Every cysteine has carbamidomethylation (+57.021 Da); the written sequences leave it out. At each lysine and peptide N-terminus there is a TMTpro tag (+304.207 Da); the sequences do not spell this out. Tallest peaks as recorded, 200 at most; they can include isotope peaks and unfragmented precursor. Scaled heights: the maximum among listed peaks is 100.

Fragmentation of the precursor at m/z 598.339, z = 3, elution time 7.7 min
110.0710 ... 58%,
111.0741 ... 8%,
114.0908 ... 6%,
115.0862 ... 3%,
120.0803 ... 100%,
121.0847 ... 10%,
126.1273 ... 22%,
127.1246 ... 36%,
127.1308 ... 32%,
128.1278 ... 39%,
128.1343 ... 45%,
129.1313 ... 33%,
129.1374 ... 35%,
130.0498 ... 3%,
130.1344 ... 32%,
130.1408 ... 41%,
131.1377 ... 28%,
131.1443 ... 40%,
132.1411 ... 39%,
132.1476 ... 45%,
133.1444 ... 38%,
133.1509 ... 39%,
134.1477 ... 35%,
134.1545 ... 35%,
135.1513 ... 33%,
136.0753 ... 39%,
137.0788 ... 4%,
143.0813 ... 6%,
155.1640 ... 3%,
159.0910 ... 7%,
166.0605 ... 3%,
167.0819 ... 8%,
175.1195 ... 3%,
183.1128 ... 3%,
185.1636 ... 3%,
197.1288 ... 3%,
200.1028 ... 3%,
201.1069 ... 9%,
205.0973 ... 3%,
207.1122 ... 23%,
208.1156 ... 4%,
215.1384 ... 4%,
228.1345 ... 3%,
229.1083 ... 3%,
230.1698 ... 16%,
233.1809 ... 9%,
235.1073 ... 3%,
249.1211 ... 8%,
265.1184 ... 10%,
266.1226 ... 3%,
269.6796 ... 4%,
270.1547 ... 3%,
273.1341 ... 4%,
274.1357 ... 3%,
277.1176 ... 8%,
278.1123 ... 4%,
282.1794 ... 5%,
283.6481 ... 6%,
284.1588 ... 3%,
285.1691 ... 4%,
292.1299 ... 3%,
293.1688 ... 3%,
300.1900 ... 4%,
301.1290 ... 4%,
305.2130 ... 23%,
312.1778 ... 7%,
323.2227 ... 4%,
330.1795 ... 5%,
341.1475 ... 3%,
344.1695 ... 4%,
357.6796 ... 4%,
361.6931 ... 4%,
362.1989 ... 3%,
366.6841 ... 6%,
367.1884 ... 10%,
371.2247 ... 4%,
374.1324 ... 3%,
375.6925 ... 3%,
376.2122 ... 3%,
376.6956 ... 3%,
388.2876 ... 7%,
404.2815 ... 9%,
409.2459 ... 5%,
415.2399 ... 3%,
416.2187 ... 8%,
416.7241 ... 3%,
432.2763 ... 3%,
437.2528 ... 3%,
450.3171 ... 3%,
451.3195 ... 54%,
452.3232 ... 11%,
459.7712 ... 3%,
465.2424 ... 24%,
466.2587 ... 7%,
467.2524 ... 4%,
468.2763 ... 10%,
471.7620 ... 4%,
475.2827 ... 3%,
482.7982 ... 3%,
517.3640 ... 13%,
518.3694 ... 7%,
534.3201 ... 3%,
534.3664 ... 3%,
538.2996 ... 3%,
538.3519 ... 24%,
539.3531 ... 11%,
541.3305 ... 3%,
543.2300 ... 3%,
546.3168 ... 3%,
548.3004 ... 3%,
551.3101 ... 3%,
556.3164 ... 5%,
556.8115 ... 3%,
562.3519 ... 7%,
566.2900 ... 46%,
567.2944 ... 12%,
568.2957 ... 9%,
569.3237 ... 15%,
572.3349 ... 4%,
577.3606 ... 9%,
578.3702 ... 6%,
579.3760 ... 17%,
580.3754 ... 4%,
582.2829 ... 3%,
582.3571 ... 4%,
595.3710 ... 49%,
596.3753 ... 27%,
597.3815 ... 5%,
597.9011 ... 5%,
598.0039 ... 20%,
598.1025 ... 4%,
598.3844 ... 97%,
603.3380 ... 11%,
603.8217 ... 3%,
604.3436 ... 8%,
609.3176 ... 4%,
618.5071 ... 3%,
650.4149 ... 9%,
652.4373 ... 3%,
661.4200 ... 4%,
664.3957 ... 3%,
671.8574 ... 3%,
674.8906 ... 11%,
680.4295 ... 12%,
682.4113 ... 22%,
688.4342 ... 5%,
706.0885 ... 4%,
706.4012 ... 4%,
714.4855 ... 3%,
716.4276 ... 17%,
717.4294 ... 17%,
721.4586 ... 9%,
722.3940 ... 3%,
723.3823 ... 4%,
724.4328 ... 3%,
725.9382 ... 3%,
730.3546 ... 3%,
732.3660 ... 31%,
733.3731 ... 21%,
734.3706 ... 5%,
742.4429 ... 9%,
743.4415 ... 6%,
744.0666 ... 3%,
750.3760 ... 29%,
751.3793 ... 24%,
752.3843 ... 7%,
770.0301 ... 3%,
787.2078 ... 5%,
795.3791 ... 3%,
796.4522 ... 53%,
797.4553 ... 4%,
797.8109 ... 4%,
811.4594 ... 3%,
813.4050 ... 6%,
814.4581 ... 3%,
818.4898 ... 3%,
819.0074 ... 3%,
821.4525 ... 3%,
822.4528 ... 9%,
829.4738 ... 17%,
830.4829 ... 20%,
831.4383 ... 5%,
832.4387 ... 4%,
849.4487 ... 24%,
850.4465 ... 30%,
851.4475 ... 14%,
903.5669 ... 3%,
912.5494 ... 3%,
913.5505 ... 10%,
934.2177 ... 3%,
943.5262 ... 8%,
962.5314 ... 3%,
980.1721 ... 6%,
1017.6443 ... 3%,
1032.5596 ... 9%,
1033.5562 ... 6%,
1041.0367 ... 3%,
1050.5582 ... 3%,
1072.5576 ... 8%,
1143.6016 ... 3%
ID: YTLNFEAAQK, 99%
Mods: only the fixed ones; Chemical formula: C70[13C]14H131N15[15N]4O23; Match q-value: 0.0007; Protein: Versican core protein (VCAN, P13611); Organism: Homo sapiens
Explained peaks: 451.3195 -> y(1) | 579.3760 -> y(2) | 650.4149 -> y(3) | 721.4586 -> y(4) | 556.3164 -> y(7)++ | 468.2763 -> b(1) | 569.3237 -> b(2) | 682.4113 -> b(3) | 796.4522 -> b(4) | 943.5262 -> b(5) | 1072.5576 -> b(6) | 1143.6016 -> b(7) | 562.3519 -> y(2)-NH3 | 551.3101 -> b(2)-H2O | 664.3957 -> b(3)-H2O | 541.3305 -> a(2) | 120.0803 -> imm F | 136.0753 -> imm Y | 305.2130 -> tag ion | 126.1273 -> tag reporter | 127.1246 -> tag reporter | 127.1308 -> tag reporter | 128.1278 -> tag reporter | 128.1343 -> tag reporter | 129.1313 -> tag reporter | 129.1374 -> tag reporter | 130.1344 -> tag reporter | 130.1408 -> tag reporter | 131.1377 -> tag reporter | 131.1443 -> tag reporter | 132.1411 -> tag reporter | 132.1476 -> tag reporter | 133.1444 -> tag reporter | 133.1509 -> tag reporter | 134.1477 -> tag reporter | 134.1545 -> tag reporter | 135.1513 -> tag reporter | 121.0847 -> imm F isotope | 137.0788 -> imm Y isotope | 452.3232 -> y(1) isotope | 580.3754 -> y(2) isotope | 797.4553 -> b(4) isotope

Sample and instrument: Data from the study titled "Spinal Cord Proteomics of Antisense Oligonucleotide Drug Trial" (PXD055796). The sample comes from Homo sapiens. The sample: run type: fraction series; material: spinal cord tissue; extract: high-pH reversed-phase peptide fraction; fraction: 23. The proteins had been digested by trypsin. Acquisition details: instrument Orbitrap Astral, fragmentation HCD.